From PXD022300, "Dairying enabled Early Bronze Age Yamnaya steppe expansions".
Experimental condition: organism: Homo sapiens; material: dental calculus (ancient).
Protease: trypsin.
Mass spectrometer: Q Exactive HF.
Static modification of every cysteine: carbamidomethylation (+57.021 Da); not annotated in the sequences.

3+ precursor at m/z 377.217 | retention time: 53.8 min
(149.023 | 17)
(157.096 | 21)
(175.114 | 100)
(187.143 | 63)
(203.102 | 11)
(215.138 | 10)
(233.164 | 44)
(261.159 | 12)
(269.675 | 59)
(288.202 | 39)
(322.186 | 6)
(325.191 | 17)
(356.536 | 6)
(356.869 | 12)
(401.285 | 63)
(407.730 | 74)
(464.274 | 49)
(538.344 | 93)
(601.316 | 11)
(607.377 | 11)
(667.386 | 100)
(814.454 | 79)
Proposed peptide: TTLFEHLLR, very strong
Mods: none; Bond coverage: 6 of 8; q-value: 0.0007; Stretches of unproven order: L8-R9
Peaks accounted for: 667.386 (y5) | 538.344 (y4) | 814.454 (y6) | 407.730 (y6(2+)) | 187.143 (internal TL-CO) | 401.285 (y3) | 269.675 (y4(2+)) | 464.274 (y7(2+)) | 288.202 (y2) | 325.191 (y5-H2O(2+)) | 261.159 (y4-NH3(2+)) | 203.102 (b2) | 215.138 (internal TL)